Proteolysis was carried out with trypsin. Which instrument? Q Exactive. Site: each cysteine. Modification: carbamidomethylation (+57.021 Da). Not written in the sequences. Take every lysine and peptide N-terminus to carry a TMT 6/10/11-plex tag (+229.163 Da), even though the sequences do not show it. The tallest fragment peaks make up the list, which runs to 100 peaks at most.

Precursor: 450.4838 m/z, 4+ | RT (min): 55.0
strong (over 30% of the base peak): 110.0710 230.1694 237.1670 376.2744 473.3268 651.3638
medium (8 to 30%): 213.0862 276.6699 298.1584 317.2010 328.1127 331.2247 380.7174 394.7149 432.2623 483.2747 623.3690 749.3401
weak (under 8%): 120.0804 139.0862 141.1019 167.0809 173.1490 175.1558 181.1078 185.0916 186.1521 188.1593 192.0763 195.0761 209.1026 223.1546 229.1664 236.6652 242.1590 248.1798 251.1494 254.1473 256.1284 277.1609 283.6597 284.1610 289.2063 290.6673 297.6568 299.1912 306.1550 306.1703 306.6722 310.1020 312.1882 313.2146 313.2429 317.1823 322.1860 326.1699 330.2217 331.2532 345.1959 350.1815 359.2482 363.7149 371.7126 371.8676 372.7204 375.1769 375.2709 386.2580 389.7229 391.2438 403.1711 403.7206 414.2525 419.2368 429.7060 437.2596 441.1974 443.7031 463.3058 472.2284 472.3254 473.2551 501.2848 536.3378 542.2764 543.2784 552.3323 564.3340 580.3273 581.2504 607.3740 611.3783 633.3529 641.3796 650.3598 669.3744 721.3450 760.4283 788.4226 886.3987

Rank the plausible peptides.
SPS[+79.9663]PAHLPDDPK (prob. 99%)

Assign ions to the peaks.
110.0710	imm. H
181.1078	int. AH-CO
185.0916	int. PD-CO
209.1026	int. AH
213.0862	int. PD
223.1546	int. HL-CO
230.1694	whole tag
237.1670	y_2++
251.1494	int. HL
289.2063	a_1
306.1550	int. PAH
317.2010	b_1
322.1860	int. AHL
326.1699	int. LPD
328.1127	int. PDD
359.2482	y_1-NH3
376.2744	y_1
386.2580	a_2
394.7149	b_6-H3PO4++
414.2525	b_2
419.2368	int. PAHL
441.1974	int. LPDD
443.7031	b_6++
473.3268	y_2
483.2747	b_3-H3PO4
580.3273	b_4-H3PO4
581.2504	b_3
651.3638	b_5-H3PO4
721.3450	a_5
749.3401	b_5
788.4226	b_6-H3PO4
886.3987	b_6